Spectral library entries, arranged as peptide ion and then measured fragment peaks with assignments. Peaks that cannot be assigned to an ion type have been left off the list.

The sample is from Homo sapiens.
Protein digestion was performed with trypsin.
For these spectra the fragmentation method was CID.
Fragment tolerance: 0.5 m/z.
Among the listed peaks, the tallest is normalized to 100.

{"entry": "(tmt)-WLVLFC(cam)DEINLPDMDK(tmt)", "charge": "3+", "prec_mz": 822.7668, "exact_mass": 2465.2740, "mz": [834.27, 835.28, 376.20, 703.55, 628.25, 888.34, 491.19, 417.63, 1061.44, 1046.36, 473.16, 1062.58, 1048.47, 1292.46, 377.25, 1163.55], "intensity": [100, 42, 40, 33, 29, 24, 21, 20, 17, 15, 13, 12, 12, 10, 10, 10], "ion": ["y(5)", "y(5) isotope", "y(1)", "b(9)++", "b(3)", "b(5)", "y(2)", "y(5)++", "y(7)", "b(15)++", "y(2)-H2O", "y(7) isotope", "b(6)", "b(8)", "y(1) isotope", "b(7)"]}
ID confidence: almost certain, 99%

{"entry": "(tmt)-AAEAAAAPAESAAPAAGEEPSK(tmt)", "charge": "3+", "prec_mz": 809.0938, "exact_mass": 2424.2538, "mz": [656.68, 560.28, 785.29, 776.26, 1114.46, 689.25, 786.31, 875.33, 561.30, 1311.60, 876.35, 621.03, 933.83, 1082.38, 690.34, 740.70, 714.25, 929.40, 818.31, 585.50, 376.23, 715.33, 1185.52, 1240.52, 576.26, 946.37, 438.18, 541.64, 953.31, 626.20, 947.40, 643.28], "intensity": [100, 94, 73, 53, 52, 47, 46, 46, 38, 38, 28, 21, 18, 17, 16, 16, 15, 12, 12, 10, 10, 8, 8, 8, 8, 8, 7, 7, 7, 6, 6, 5], "ion": ["b(13)++", "y(3)", "b(7)", "b(16)++", "y(9)", "y(4)", "b(7) isotope", "y(6)", "y(3) isotope", "b(13)", "y(6) isotope", "b(12)++", "b(19)++", "b(10)", "y(4) isotope", "b(15)++", "b(6)", "y(7)-NH3", "y(5)", "b(11)++", "y(1)", "b(6) isotope", "y(10)", "b(12)", "b(11)-H2O++", "y(7)", "y(6)++", "b(10)++", "b(9)", "b(5)-NH3", "y(7) isotope", "b(5)"]}
ID confidence: almost certain, 99%

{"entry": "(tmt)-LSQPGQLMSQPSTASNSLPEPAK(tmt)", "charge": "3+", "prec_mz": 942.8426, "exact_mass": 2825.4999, "mz": [770.30, 771.42, 1299.62, 764.76, 558.28, 544.25, 1029.48, 1084.54, 559.19, 840.30, 376.25, 972.50, 970.44, 1396.77], "intensity": [100, 50, 25, 17, 17, 12, 11, 9, 6, 6, 6, 6, 5, 4], "ion": ["y(5)", "y(5) isotope", "b(10)", "y(13)++", "b(3)", "y(3)", "b(18)++", "y(8) or b(8)", "b(3) isotope", "b(6)", "y(1)", "b(17)++", "y(7)", "b(11)"]}
ID confidence: almost certain, 99%